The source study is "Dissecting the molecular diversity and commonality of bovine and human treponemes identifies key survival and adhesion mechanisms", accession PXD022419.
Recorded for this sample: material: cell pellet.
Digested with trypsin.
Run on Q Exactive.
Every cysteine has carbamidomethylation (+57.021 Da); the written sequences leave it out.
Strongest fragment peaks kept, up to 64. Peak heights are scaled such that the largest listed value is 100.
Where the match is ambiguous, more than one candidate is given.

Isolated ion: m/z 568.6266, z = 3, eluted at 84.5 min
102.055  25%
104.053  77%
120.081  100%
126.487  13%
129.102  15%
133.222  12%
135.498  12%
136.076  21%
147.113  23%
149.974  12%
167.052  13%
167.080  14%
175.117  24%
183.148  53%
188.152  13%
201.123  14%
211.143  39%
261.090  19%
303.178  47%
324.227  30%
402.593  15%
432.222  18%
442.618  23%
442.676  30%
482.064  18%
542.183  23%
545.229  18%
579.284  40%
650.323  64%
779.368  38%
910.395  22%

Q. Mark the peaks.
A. 102.06 -> imm. E, 104.05 -> imm. M, 120.08 -> imm. F, 175.12 -> y1, 183.15 -> internal PL-28, 201.12 -> a2, 211.14 -> internal PL, 261.09 -> internal ME, 303.18 -> y2, 324.23 -> internal PLL, 432.22 -> y3, 579.28 -> y4, 650.32 -> y5, 779.37 -> y6, 910.40 -> y7

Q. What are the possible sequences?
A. IDIEPLLMEAFEQR (99%)

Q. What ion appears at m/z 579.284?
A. The annotation at m/z 579.284 is y4, which stands for the last 4 residues (FEQR), charge 1+.